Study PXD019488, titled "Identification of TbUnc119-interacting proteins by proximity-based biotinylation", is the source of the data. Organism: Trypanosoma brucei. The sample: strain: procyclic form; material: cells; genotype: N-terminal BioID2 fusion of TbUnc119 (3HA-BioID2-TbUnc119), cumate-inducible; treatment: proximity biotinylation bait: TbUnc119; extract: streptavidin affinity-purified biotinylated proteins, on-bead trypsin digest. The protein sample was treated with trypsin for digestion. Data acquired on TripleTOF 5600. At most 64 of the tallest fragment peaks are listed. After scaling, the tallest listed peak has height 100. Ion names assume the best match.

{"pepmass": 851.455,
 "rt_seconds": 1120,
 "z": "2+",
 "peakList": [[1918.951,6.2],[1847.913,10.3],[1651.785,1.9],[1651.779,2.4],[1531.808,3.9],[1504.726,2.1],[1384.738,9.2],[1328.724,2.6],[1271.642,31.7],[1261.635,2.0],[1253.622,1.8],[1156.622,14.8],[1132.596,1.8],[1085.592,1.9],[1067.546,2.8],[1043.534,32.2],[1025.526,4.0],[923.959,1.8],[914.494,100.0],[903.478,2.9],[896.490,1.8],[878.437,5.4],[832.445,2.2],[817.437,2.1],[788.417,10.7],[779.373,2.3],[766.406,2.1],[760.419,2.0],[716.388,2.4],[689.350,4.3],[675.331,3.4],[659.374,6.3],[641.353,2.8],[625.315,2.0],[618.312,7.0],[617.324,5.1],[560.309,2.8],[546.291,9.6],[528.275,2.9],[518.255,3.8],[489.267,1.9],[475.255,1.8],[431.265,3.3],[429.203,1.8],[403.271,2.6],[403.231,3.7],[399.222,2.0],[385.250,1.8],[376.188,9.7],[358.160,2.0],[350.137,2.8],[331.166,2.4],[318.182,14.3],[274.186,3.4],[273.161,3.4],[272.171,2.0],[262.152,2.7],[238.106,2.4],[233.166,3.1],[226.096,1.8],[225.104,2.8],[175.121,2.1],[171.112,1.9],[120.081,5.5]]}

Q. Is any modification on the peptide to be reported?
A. No modifications to list.

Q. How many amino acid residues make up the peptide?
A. 15 residues in total.

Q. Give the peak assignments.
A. imm(F) 120.081 | b2 171.112 | y1 175.121 | y2 274.186 | b3 318.182 | internal DLE 358.160 | internal FLD 376.188 | y3 403.231 | a4 403.271 | b4 431.265 | internal VFLD 475.255 | internal FLDL 489.267 | y4 518.255 | b5-H2O 528.275 | b5 546.291 | y5 617.324 | b6 659.374 | y6 716.388 | a7 760.419 | y13²⁺ 766.406 | b7 788.417 | y7 817.437 | y8-H2O 896.490 | y8 914.494 | y9-H2O 1025.526 | y9 1043.534 | b10 1085.592 | y10 1156.622 | y11-H2O 1253.622 | y11 1271.642 | y12 1384.738 | y13 1531.808

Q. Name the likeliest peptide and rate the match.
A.
* AVFLDLEPTVVDEVR: confident, 99%

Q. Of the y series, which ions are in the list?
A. y1, y2, y3, y4, y5, y6, y7, y8, y9, y10, y11, y12 and y13.

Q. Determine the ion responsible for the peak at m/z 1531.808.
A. The peak at m/z 1531.808 is y13: the last 13 residues (FLDLEPTVVDEVR), charge 1+.

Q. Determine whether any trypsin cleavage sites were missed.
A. No site was missed.

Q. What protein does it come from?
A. Tubulin alpha chain (TB927.1.2340, Q4GYY5), residues 65 to 79.